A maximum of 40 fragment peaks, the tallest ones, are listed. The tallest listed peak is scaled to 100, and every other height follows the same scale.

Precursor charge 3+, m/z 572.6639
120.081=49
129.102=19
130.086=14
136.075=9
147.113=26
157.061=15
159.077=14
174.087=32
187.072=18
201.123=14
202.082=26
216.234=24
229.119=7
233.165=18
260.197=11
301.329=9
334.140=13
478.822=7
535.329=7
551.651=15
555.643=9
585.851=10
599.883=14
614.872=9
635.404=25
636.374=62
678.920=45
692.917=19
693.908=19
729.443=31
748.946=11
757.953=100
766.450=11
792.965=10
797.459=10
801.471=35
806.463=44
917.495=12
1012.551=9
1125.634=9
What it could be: {"NSGTSALEVLRRATIK": "99%"}
Monoisotopic mass: 1714.9690 Da; Precursor error: +0.5 ppm; Explained intensity: 52%; Bond coverage: 9 of 15; Observed mass: 1714.970 Da; Order not fixed by the main ion series: L7-E8, V9-T14
Interpreted peaks:
y14^2+: 757.95
y12^2+: 678.92
y15^2+: 801.47
a2: 174.09
y13^2+: 729.44
b2: 202.08
y1: 147.11
y11^2+: 635.40
y1-18: 129.10
y10^2+: 599.88
EV-28 internal: 201.12
GT internal: 159.08
y1-17: 130.09
y2: 260.20
y14-18^2+: 748.95
y15-17^2+: 792.97
EV internal: 229.12
y8^2+: 478.82

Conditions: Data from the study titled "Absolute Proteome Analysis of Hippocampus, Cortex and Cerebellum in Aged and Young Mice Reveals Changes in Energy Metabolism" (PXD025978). Species of origin: Mus musculus. Recorded for this sample: strain: C57BL/10J; extract: SDS lysate, MED FASP LysC and trypsin digest. Enzyme: trypsin. Instrument: Q Exactive HF; fragmentation: HCD.